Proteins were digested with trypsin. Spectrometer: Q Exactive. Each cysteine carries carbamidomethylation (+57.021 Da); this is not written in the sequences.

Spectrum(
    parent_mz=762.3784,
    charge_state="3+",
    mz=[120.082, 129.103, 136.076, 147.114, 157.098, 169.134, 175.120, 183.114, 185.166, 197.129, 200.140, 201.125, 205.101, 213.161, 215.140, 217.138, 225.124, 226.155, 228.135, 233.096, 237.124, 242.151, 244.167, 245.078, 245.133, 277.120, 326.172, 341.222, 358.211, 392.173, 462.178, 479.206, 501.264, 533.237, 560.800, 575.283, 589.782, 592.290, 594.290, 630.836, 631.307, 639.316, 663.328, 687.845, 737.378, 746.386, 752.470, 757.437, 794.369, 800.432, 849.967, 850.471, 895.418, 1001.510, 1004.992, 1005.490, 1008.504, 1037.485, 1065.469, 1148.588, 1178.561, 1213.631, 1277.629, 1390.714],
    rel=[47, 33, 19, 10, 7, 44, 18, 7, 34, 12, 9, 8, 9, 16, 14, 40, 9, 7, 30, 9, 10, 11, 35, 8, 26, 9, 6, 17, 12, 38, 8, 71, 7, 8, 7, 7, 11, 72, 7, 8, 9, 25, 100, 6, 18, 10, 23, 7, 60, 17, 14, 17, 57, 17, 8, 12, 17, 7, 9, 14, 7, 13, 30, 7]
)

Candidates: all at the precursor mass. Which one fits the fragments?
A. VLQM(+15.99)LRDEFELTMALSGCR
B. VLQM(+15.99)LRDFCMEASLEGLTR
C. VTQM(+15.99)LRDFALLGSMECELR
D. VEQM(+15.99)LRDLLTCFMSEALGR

VLQM(+15.99)LRDEFELTMALSGCR, candidate A. The matched b and y ions number 18 for A, 5 for B, 2 for C and 3 for D.

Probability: 99%
Fragment assignments: 120.08: imm F | 175.12: y1 | 183.11: int LS-H2O | 185.17: a2 | 197.13: int LT-H2O | 201.13: int LS | 205.10: int TM-CO | 213.16: b2 | 215.14: int LT | 233.10: int TM | 242.15: int LQ | 245.08: int DE | 277.12: int EF | 341.22: b3 | 392.17: y3 | 462.18: y4-NH3 | 479.21: y4 | 501.26: b8^2+ | 592.29: y5 | 639.32: b10^2+ | 663.33: y6 | 737.38: b12-H2O^2+ | 746.39: b12^2+ | 757.44: b6 | 794.37: y7 | 895.42: y8 | 1001.51: b8 | 1008.50: y9 | 1148.59: b9 | 1213.63: b10-CH4SO | 1277.63: b10 | 1390.71: b11